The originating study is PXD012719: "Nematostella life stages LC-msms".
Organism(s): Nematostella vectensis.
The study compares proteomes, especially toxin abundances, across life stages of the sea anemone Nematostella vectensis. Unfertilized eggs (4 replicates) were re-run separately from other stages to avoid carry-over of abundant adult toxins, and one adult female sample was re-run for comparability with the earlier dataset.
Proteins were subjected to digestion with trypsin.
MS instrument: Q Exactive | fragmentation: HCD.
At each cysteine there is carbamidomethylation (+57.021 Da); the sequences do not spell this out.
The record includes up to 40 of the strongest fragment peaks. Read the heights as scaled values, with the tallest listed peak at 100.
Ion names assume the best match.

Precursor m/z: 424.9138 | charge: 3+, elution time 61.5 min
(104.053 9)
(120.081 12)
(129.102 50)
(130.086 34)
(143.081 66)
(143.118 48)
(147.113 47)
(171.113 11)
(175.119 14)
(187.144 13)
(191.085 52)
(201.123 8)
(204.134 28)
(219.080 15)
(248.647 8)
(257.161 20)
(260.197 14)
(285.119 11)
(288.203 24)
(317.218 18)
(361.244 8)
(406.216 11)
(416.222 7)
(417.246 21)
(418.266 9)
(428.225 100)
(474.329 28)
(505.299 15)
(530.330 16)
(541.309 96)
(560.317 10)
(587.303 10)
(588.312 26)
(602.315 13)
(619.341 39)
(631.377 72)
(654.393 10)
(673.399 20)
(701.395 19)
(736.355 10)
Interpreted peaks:
147.113	y1 +K
204.134	y2 +G
317.218	y3 +L
418.266	y4 +T
505.299	y5 +S
619.341	y6 +N
428.225	b4
541.309	b5 +I
654.393	b6 +I
129.102	y1-H2O
130.086	y1-NH3
201.123	y4-NH3²⁺
602.315	y6-NH3
143.118	internal LG-CO
171.113	internal LG
Top hit: GRVDIINSTLGK
Confidence: secure
Mods: none
Formula: C54H97N17O18
Calculated mass: 1271.7197 Da
Bond coverage: 8 of 11
Organism: Nematostella vectensis
Precursor neutral mass: 1271.720 Da